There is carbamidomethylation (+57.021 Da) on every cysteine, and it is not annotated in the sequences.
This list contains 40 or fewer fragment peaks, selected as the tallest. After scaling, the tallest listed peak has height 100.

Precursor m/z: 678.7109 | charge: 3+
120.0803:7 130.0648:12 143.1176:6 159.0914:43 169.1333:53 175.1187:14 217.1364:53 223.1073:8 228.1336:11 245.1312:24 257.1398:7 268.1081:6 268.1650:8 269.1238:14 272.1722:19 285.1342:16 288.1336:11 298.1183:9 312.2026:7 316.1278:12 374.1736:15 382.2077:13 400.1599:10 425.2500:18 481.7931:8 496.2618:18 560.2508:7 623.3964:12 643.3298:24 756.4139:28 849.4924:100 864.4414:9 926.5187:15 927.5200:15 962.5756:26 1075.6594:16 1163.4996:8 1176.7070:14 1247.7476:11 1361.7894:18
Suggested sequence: LMEWINATLLPEHIVVR (99%)
PTMs: none | Elemental formula: C94H152N24O24S | Calculated monoisotopic mass: 2033.1132 Da | Precursor mass error: -1.1 ppm | Backbone bonds with an ion: 11 of 16 | Source protein: Gamma-parvin (PARVG, Q9HBI0) | Residues: 50-66 | Taxon: Homo sapiens | Measured neutral mass: 2033.111 Da | Order taken from the database: L1-M2, P11-E12, H13-V16
Peak annotations: {"y(7)": 849.49, "a(2)": 217.14, "immonium W": 159.09, "y(8)": 962.58, "b(2)": 245.13, "y(7)(2+)": 425.25, "y(12)": 1361.79, "y(9)": 1075.66, "b(3)": 374.17, "y(1)": 175.12, "y(10)": 1176.71, "y(5)": 623.40, "internal-EW": 316.13, "internal-EW-CO": 288.13, "y(11)": 1247.75, "internal-IN": 228.13, "internal-EW-H2O": 298.12, "y(8)(2+)": 481.79, "b(4)": 560.25, "y(5)(2+)": 312.20}

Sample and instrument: Species sampled: Homo sapiens. Conditions of this sample: clinical group: histologically normal; time: adult; material: monocytes; extract: basic reversed-phase peptide fractionation; method: basic reversed-phase fractionation, LTQ Orbitrap Elite; fraction: 06. Precursors were fragmented using HCD.